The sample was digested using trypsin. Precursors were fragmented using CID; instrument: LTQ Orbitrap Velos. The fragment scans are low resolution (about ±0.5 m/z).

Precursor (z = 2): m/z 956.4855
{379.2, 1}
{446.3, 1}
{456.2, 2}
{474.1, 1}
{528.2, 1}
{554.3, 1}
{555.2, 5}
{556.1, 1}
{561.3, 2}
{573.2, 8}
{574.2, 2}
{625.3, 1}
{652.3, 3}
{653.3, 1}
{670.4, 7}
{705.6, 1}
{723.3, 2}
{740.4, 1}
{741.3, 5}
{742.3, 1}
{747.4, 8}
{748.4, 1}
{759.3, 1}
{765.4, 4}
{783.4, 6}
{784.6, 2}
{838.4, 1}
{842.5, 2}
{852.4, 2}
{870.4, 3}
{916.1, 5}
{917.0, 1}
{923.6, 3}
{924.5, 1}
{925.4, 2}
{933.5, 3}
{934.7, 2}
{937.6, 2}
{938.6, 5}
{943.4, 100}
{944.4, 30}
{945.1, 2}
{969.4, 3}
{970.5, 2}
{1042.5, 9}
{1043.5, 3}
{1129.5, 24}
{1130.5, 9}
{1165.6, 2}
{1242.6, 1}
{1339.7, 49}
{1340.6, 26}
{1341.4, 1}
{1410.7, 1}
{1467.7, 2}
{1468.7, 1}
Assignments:
ion	m/z
y5	561.3
y7	747.4
y9	943.4
y10	1042.5
y11	1129.5
y13	1339.7
b6	573.2
b8	783.4
b9	870.4
b10	969.4
b12	1165.6
b6-H2O	555.2
b7-H2O	652.3
b8-H2O	765.4
b6-H2O+i	556.1
b6+i	574.2
b7-H2O+i	653.3
y7+i	748.4
b8+i	784.6
y9+i	944.4
b10+i	970.5
y10+i	1043.5
y11+i	1130.5
y13+i	1340.6
Interpretation: VEDTGAPISVPVGEDTLGR (prob. 99%)
Formula: C81H134N22O31
Precursor mass error: -1.1 ppm
Matched intensity: 82%
Cleavages seen: 6 of 18
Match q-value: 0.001
Neutral mass: 1910.956 Da
Order taken from the database: V1-A6, P7-I8, P11-V12, G13-E14, D15-R19